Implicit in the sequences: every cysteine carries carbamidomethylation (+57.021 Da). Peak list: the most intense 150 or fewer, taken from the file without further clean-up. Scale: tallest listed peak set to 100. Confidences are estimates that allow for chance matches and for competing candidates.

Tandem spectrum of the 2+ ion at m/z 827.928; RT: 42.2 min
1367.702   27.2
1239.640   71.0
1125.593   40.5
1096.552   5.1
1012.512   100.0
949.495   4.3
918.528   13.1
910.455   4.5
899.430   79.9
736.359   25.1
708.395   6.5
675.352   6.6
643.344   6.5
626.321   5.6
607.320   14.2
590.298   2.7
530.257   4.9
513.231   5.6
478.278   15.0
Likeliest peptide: SSLQNLLYEEGVFR
Conf.: high
PTMs: none | Bonds covered: 8 of 13 | Measured neutral mass: 1653.841 Da
Fragment ions: y4+ at 478.28 | b5-NH3+ at 513.23 | b5+ at 530.26 | y5-NH3+ at 590.30 | y5+ at 607.32 | b6-NH3+ at 626.32 | b6+ at 643.34 | y11-H2O++ at 675.35 | y6+ at 736.36 | y7+ at 899.43 | y8+ at 1012.51 | y9+ at 1125.59 | y10+ at 1239.64 | y11+ at 1367.70

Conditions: The biological source of the sample is Arabidopsis thaliana. Sample details: strain: Col-0; time: 2.5 weeks growth; medium: soil, 16 hour photoperiod. Digestion was done with trypsin. For these measurements the instrument was Q Exactive.